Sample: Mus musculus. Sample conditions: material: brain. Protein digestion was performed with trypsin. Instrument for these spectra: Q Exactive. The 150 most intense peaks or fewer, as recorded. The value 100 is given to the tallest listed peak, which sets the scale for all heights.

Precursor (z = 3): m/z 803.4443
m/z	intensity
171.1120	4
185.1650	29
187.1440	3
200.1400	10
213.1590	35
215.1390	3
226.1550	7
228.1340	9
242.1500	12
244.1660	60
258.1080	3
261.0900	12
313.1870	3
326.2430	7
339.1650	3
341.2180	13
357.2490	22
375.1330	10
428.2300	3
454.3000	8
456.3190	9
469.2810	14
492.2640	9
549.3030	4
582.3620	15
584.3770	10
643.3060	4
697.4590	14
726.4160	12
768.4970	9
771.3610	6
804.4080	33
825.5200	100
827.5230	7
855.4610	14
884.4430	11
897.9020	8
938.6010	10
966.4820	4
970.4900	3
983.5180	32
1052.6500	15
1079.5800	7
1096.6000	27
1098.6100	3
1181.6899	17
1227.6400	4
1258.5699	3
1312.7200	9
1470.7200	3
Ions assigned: 244.1660 [y2], 357.2490 [y3], 456.3190 [y4], 584.3770 [y5], 697.4590 [y6], 768.4970 [y7], 825.5200 [y8], 938.6010 [y9], 1052.6500 [y10], 1181.6899 [y11], 1312.7200 [y12], 213.1590 [b2], 326.2430 [b3], 454.3000 [b5], 726.4160 [b8], 855.4610 [b9], 983.5180 [b10], 1096.6000 [b11], 1227.6400 [b12], 1470.7200 [b14], 226.1550 [y2-H2O], 966.4820 [b10-NH3], 1079.5800 [b11-NH3], 185.1650 [a2], 171.1120 [internal LG], 200.1400 [internal NI-CO], 228.1340 [internal NI], 242.1500 [internal QL], 258.1080 [internal EQ], 261.0900 [internal ME], 313.1870 [internal AIQ], 341.2180 [internal IQV], 375.1330 [internal MEN]
Call: VLLGASNAEQLMENIGAIQVLPK
ID confidence: near certain, 99%
Formula: C106H182N28O33S
Calculated mass: 2407.3145 Da
Precursor error: -1.4 ppm
Matched intensity: 80%
Bond coverage: 17 of 22
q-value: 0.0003
Protein match: Voltage-gated potassium channel subunit beta-2 (Kcnab2, P62482)
Neutral mass: 2407.311 Da
Cleavage: one end was not made by the enzyme
Residues whose order the peaks leave open: V1-L2, G4-A5, S6-A8, P22-K23